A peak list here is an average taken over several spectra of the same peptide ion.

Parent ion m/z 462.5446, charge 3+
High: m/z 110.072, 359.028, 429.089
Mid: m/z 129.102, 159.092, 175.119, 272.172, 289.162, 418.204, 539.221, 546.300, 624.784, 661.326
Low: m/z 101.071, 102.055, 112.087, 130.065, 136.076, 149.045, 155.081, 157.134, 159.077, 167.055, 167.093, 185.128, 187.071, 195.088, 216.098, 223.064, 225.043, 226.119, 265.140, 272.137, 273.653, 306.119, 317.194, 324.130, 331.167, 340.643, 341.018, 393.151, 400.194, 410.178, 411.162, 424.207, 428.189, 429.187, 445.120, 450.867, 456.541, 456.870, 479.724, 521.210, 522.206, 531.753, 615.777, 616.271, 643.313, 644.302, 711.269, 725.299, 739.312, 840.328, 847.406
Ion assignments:
y1 +R: 175.119
y2 +N: 289.162
y3 +E: 418.204
y4 +K: 546.300
y4(2+): 273.653
y5 +N(+0.98): 661.326
y5(2+): 331.167
y6 +W: 847.406
y6(2+): 424.207
y8(2+) +SQ: 531.753
y10(2+) +GE: 624.784
b2 +HG: 195.088
b3 +E: 324.130
b4 +S: 411.162
b5 +Q: 539.221
b6 +W: 725.299
b7 +N(+0.98): 840.328
y2-NH3: 272.137
y3-H2O: 400.194
y4-NH3(2+): 265.140
y5-H2O: 643.313
y5-NH3: 644.302
y7-NH3(2+): 479.724
y10-H2O(2+): 615.777
y10-NH3(2+): 616.271
b3-H2O: 306.119
b4-H2O: 393.151
b5-H2O: 521.210
a2: 167.093
precursor-H2O(3+): 456.541
precursor-NH3(3+): 456.870
GE-CO internal: 159.077
GE internal: 187.071
SQ internal: 216.098
imm. Q: 101.071
imm. E: 102.055
imm. H: 110.072
imm. R-NH3: 112.087
imm. W: 159.092
b5-H2O+i: 522.206
Peptide matches:
- HGESQWN(+0.98)KENR - 99%
Modifications: deamidation on N7; Explained intensity: 57%; Bonds covered: 10 of 10; Species: Escherichia coli; Residues the ladder does not order: none

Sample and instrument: The origin of the sample is Escherichia coli. Fragmented by HCD.